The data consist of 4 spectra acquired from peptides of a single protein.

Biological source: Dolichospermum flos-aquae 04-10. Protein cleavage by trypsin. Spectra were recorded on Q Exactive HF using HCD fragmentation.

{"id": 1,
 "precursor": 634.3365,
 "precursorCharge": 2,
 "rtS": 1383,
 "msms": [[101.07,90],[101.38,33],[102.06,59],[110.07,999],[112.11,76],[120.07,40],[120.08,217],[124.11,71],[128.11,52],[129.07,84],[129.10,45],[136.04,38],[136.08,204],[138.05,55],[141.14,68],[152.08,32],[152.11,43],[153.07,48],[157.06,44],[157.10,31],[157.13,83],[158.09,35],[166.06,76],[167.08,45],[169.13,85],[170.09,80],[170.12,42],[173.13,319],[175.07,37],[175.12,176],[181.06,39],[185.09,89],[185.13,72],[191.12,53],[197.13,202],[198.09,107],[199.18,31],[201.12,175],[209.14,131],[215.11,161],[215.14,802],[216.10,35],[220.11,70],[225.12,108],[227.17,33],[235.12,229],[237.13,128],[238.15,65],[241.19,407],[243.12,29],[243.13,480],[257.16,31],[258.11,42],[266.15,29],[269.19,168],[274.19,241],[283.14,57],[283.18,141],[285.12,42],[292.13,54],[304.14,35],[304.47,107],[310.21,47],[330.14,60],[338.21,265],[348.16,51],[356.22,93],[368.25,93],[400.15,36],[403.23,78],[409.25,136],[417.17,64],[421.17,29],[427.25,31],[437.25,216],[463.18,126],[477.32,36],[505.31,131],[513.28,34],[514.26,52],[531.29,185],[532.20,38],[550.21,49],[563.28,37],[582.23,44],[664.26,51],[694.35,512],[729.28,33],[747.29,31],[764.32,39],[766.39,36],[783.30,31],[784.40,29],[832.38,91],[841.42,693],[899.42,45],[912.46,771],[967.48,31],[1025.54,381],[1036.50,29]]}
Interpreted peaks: 215.14 is a2 | 912.46 is y7 | 841.42 is y6 | 694.35 is y5 | 243.13 is b2 | 1025.54 is y8 | 338.21 is b3-H2O | 274.19 is y2 | 120.08 is imm(F) | 136.08 is imm(Y) | 531.29 is y4 | 175.12 is y1 | 225.12 is b2-H2O | 356.22 is b3 | 101.07 is imm(Q) | 157.13 is internal LA-CO | 403.23 is y3 | 185.13 is internal LA | 102.06 is a1 | 292.13 is internal YQ | 514.26 is y4-NH3 | 258.11 is internal QE | 158.09 is y1-NH3 | 513.28 is y8^2 | 227.17 is internal LL | 257.16 is y2-NH3 | 199.18 is internal LL-CO | 427.25 is b4 | 421.17 is internal YQE
Sequence: ELLAFYQEVR (99%)

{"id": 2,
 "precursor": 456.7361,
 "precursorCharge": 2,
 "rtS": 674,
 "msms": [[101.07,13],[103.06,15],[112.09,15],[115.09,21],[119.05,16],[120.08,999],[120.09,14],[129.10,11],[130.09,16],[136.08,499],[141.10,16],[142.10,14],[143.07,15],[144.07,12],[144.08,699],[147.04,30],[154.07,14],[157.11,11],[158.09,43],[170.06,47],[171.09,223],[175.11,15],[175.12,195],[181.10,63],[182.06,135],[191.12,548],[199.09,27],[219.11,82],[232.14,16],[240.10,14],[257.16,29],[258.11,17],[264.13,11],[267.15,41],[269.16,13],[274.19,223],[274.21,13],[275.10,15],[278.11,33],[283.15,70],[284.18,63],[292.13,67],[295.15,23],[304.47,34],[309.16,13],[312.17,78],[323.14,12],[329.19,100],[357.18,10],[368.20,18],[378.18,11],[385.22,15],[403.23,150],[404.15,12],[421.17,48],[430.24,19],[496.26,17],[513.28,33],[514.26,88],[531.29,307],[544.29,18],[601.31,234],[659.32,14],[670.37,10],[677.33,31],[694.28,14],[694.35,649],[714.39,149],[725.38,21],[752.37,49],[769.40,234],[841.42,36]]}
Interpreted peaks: 120.08 is imm(F) | 694.35 is y5 | 191.12 is a2 | 136.08 is imm(Y) | 531.29 is y4 | 274.19 is y2 | 175.12 is y1 | 403.23 is y3 | 514.26 is y4-NH3 | 219.11 is b2 | 292.13 is internal YQ | 421.17 is internal YQE | 158.09 is y1-NH3 | 841.42 is y6 | 513.28 is y4-H2O | 677.33 is y5-NH3 | 257.16 is y2-NH3 | 258.11 is internal QE | 112.09 is imm(R-NH3) | 385.22 is y3-H2O | 240.10 is internal QE-H2O | 101.07 is imm(Q) | 157.11 is y1-H2O | 264.13 is internal YQ-CO | 357.18 is internal QEV
Sequence: AFYQEVR (99%)

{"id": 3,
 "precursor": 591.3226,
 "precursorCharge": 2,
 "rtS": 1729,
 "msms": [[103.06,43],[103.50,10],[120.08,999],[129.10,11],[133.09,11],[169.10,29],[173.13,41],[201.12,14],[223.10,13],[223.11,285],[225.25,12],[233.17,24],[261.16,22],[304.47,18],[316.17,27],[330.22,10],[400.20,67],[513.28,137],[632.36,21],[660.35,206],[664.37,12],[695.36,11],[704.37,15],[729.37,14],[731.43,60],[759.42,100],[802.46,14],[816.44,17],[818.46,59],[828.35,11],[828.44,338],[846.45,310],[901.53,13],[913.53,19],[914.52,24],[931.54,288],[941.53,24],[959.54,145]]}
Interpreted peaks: 120.08 is imm(F) | 828.44 is b7-H2O | 846.45 is b7 | 931.54 is a8 | 223.11 is y2 | 660.35 is b5 | 959.54 is b8 | 513.28 is b4 | 759.42 is b6 | 400.20 is b3 | 731.43 is a6 | 818.46 is a7 | 173.13 is internal SI-CO | 233.17 is internal LF-CO | 941.53 is b8-H2O | 261.16 is internal LF | 632.36 is a5 | 201.12 is internal SI
Sequence: RQDLFVSIFG (99%)

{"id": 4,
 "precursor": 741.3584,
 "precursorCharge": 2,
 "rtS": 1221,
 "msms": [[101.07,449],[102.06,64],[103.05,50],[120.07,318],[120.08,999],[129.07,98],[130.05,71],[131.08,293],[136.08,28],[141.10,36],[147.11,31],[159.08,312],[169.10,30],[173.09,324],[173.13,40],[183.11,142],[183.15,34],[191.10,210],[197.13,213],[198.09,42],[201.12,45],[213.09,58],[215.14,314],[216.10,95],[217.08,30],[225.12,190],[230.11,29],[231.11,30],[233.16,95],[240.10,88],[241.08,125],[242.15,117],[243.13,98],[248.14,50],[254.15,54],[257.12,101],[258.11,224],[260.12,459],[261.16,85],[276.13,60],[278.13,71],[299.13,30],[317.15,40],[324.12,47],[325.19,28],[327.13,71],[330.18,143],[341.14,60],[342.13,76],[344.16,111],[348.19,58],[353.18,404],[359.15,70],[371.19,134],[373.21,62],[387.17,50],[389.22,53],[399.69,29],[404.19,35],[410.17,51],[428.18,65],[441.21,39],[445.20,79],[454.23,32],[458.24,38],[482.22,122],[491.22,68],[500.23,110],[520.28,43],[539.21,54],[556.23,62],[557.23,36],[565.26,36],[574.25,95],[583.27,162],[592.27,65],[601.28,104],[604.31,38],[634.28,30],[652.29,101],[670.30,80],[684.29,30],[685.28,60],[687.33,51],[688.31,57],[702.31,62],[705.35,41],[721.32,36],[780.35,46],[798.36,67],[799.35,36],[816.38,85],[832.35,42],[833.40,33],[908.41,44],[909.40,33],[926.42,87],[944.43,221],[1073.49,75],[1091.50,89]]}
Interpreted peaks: 120.08 is imm(F) | 260.12 is y3-H2O | 101.07 is imm(Q) | 353.18 is b3-H2O | 173.09 is y2-H2O | 120.07 is y1 | 215.14 is a2 | 159.08 is internal SA | 131.08 is internal SA-CO | 258.11 is internal QE | 944.43 is b8 | 191.10 is y2 | 225.12 is b2-H2O | 583.27 is b5-H2O | 330.18 is internal FLS-H2O | 183.11 is internal LS-H2O | 371.19 is b3 | 482.22 is b4-H2O | 242.15 is internal LQ | 344.16 is internal SQQ | 500.23 is b4 | 601.28 is b5 | 257.12 is internal QQ | 243.13 is b2 | 233.16 is internal FL-CO | 216.10 is internal SQ | 1091.50 is b9 | 240.10 is internal QE-H2O | 926.42 is b8-H2O | 816.38 is b7 | 261.16 is internal FL | 670.30 is b6-H2O | 445.20 is internal TSQQ | 1073.49 is b9-H2O | 278.13 is y3 | 359.15 is internal QET | 491.22 is internal SQQF | 798.36 is b7-H2O | 102.06 is a1 | 373.21 is y4-H2O | 341.14 is internal QET-H2O | 276.13 is internal QF | 348.19 is internal FLS | 688.31 is b6 | 389.22 is internal QFL | 248.14 is internal QF-CO | 201.12 is internal LS | 520.28 is y5-H2O | 198.09 is internal SQ-H2O | 317.15 is internal TSQ | 173.13 is internal LS-CO | 404.19 is internal QQF | 299.13 is internal TSQ-H2O | 230.11 is internal QE-CO
Sequence: ELQETSQQFLSAT (99%)

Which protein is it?
Gas vesicle protein GvpC (gvpC, A0ACC7S114).

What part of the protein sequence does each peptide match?
ELLAFYQEVR (113-122), AFYQEVR (116-122), ELQETSQQFLSAT (153-165), RQDLFVSIFG (184-193).

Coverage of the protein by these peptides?
Residue count: 33 covered of 193 total (17%).